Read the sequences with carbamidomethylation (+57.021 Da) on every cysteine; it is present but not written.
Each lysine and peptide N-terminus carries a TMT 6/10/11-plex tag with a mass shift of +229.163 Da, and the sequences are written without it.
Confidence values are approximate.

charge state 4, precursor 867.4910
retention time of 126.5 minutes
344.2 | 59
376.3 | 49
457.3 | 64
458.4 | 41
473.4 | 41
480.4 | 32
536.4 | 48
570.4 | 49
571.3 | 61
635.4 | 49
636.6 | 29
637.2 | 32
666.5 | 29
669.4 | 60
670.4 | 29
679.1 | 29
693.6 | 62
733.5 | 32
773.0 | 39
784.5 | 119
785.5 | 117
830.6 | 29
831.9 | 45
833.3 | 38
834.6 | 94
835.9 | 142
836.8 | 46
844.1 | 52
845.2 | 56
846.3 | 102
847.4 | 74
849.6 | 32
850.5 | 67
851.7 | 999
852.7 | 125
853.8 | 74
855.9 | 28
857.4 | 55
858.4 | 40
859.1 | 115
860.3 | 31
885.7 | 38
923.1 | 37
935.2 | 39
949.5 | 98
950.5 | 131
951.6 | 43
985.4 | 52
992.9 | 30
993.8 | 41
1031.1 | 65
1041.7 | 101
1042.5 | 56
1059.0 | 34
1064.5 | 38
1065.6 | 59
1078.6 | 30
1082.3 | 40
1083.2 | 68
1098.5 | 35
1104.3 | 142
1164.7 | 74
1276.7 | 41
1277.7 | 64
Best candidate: SM(ox)LRPLELSLPSQTSYSENEILKK
P(correct): 99%
PTMs: oxidation on M2
Elemental formula: C145[13C]12H263N34[15N]3O47S
Theoretical neutral mass: 3465.9361 Da
Error: -0.4 ppm
Bonds covered: 6 of 23
Taxon: Homo sapiens
Residues whose order the peaks leave open: S1-P5, L6-L10, P11-S12, T14-I21, L22-K23
Explained peaks: 846.3 (y3), 1041.7 (y14++), 949.5 (y12++), 376.3 (y1), 849.6 (b13++), 830.6 (b5)

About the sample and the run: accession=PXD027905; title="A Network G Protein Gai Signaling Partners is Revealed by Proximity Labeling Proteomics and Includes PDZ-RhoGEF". Organism of origin: Homo sapiens. Protein digestion was performed with trypsin. Note that the data were acquired on Orbitrap Fusion with CID fragmentation. Fragments were measured at unit resolution, so match them within 0.5 m/z.